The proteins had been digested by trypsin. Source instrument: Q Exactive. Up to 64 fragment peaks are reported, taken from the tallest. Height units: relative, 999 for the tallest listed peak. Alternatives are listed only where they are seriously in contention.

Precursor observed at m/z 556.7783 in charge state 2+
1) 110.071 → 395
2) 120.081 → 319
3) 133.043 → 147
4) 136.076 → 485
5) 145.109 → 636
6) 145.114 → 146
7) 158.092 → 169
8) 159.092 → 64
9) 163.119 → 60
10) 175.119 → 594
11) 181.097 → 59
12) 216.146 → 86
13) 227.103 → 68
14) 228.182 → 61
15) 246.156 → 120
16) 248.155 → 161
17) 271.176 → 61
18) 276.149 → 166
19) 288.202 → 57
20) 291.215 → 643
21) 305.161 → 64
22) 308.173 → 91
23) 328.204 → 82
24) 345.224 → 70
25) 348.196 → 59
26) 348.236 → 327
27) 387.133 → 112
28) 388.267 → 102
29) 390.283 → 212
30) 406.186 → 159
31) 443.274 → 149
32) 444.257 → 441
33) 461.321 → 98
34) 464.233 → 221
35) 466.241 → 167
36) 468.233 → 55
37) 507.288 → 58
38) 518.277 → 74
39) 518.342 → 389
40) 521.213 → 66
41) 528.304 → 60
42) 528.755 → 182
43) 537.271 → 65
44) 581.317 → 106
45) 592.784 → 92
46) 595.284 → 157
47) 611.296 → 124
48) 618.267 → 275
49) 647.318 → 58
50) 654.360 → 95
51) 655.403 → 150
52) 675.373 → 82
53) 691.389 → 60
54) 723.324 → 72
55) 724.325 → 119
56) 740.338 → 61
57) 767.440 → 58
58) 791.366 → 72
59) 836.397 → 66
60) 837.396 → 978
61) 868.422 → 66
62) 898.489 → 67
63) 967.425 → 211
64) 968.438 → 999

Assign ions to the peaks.
145.109 [tag ion], 175.119 [y1+], 120.081 [imm(F)], 158.092 [y1-NH3+], 466.241 [y4+], 276.149 [b1+], 248.155 [a1+], 595.284 [y5+], 724.325 [y6+], 518.277 [b3+], 791.366 [b6+], 305.161 [y2-NH3+], 647.318 [b4+]

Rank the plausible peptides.
[iTRAQ4plex]-MLEEGSFR
ID confidence: very strong